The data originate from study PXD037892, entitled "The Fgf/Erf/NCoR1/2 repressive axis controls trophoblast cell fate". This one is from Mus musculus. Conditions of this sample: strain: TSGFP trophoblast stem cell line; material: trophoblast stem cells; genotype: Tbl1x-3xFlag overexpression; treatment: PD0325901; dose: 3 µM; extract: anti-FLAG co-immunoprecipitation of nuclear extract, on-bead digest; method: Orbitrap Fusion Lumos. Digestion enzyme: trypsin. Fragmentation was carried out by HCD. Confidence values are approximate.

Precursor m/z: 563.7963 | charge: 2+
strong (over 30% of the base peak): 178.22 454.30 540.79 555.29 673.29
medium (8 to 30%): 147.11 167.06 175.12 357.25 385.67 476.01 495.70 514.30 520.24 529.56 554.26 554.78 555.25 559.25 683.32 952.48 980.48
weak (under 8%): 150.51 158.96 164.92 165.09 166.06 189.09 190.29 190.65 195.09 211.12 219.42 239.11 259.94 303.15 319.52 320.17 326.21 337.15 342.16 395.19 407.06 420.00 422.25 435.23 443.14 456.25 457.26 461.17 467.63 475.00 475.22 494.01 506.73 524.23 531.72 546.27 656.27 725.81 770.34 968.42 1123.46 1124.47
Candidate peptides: {"RESGENPPLK": 0.90}
Molecular formula: C47H79N15O17
Calculated monoisotopic mass: 1125.5778 Da
Matched intensity: 41%
Bonds covered: 4 of 9
Source protein: Chromosome-associated kinesin KIF4 (Kif4, P33174)
Residues: 786-795
Observed mass: 1125.578 Da
Explained peaks: b6 (673.29); y4 (454.30); prec-NH3++ (555.29); y1 (147.11); b5 (559.25); b7++ (385.67); b9 (980.48); y3 (357.25); a9 (952.48); b6-NH3 (656.27); b7 (770.34); b6++ (337.15)